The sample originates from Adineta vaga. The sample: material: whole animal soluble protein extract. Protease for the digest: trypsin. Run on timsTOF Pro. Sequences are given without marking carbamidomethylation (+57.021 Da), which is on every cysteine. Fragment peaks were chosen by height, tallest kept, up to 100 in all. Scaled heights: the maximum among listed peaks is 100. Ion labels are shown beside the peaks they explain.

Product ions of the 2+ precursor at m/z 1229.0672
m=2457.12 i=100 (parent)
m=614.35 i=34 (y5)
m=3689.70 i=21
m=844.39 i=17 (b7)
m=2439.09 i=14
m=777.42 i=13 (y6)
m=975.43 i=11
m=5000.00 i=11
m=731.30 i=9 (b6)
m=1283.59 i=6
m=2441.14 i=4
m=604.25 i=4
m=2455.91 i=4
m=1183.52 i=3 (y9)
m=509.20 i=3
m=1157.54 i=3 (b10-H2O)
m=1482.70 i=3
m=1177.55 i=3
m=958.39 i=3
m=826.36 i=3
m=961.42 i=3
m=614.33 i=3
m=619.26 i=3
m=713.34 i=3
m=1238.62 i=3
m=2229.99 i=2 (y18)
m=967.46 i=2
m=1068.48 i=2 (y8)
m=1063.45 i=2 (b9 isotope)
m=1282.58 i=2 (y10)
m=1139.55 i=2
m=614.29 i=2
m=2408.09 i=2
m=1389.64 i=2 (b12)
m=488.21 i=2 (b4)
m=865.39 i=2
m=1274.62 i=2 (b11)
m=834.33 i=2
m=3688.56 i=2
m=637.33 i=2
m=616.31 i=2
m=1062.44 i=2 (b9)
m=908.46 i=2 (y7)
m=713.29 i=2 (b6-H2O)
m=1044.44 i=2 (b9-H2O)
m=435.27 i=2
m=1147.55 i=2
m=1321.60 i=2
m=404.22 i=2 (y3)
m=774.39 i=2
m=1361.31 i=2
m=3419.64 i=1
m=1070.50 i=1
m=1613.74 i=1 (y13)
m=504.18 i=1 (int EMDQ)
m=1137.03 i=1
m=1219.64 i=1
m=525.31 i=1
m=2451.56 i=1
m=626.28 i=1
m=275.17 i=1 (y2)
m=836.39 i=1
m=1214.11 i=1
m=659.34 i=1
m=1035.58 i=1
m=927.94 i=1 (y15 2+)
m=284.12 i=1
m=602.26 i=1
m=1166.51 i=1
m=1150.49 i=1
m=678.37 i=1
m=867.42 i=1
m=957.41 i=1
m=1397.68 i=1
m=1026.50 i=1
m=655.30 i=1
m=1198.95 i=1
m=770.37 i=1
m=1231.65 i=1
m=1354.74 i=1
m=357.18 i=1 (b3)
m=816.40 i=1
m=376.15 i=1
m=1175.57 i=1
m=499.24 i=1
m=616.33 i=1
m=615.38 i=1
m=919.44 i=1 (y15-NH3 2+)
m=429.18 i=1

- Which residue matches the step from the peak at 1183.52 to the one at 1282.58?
  gap=99.06; residue=valine (V); residue mass=99.07

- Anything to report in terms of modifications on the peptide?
  Yes - oxidation on M8.

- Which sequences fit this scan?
  * NLEMDQIM[Oxidation]AIVDCMYPLEQK, secure

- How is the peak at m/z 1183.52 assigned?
  Peak m/z 1183.52 -> y9: the last 9 residues (DCMYPLEQK), charge 1+.

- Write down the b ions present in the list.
  b3, b4, b6, b7, b9, b11 and b12.